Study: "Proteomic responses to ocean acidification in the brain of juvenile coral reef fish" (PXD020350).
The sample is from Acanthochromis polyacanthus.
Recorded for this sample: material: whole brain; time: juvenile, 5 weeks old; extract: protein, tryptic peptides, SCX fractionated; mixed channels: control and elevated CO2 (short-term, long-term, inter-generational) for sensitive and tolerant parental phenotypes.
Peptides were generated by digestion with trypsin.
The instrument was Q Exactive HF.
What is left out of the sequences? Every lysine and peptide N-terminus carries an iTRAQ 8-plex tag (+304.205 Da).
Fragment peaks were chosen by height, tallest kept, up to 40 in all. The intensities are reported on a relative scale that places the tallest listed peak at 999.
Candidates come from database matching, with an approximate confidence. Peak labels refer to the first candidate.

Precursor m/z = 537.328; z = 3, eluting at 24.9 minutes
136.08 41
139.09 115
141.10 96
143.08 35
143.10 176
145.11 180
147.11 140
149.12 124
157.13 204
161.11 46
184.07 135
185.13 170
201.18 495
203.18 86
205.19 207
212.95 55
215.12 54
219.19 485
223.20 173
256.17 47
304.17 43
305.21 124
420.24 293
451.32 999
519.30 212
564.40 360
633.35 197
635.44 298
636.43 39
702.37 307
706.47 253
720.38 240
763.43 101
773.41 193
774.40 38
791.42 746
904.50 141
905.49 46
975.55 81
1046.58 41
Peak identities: [(451.32, "y(1)"), (564.40, "y(2)"), (635.44, "y(3)"), (706.47, "y(4)"), (420.24, "b(1)"), (519.30, "b(2)"), (633.35, "b(3)"), (720.38, "b(4)"), (791.42, "b(5)"), (904.50, "b(6)"), (975.55, "b(7)"), (1046.58, "b(8)"), (702.37, "b(4)-H2O"), (773.41, "b(5)-H2O"), (774.40, "b(5)-NH3"), (763.43, "a(5)"), (143.08, "int AA"), (157.13, "int AI-CO"), (185.13, "int AI"), (256.17, "int AIA"), (305.21, "cleaved tag")]
Peptide: DVNSAIAAIK (confidence 0.99)
Mods: only the fixed ones
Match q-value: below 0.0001
Measured neutral mass: 1608.962 Da